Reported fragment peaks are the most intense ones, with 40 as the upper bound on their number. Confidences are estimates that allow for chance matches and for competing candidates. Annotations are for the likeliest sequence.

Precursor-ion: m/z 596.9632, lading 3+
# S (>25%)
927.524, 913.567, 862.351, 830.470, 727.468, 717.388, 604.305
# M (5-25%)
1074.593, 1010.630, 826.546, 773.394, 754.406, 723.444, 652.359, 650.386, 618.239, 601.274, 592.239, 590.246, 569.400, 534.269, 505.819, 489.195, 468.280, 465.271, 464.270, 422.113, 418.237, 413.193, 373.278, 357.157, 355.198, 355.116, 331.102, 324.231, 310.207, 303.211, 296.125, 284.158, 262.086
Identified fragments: y6 at 717.388; y8 at 927.524; y5 at 604.305; y7 at 830.470; b7 at 862.351; b5 at 618.239; b3 at 422.113; y3 at 418.237; y9 at 1074.593; y2 at 303.211; int(C[+57.0215]PV) at 357.157; y8^2 at 464.270; b2 at 262.086
Match: TC[+57.0215]C[+57.0215]PVPFPIIADDKR (prob. 99%)
Mods: carbamidomethylation on C2 and carbamidomethylation on C3 | Calculated monoisotopic mass: 1787.8699 Da | Precursor error: -1.2 ppm | Matched intensity: 58% | Bonds covered: 10 of 14 | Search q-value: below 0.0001 | Residues whose order the peaks leave open: T1-C2, P4-V5, A11-D12, K14-R15

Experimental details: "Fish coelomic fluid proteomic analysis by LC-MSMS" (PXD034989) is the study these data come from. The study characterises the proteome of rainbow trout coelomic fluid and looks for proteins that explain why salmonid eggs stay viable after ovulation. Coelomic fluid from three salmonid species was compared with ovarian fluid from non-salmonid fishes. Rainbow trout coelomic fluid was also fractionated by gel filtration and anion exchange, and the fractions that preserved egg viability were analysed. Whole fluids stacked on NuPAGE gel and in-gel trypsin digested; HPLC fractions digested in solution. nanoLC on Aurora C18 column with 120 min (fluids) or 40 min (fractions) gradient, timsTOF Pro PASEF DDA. Proteins were subjected to digestion with trypsin. The mass spectrometer was timsTOF Pro.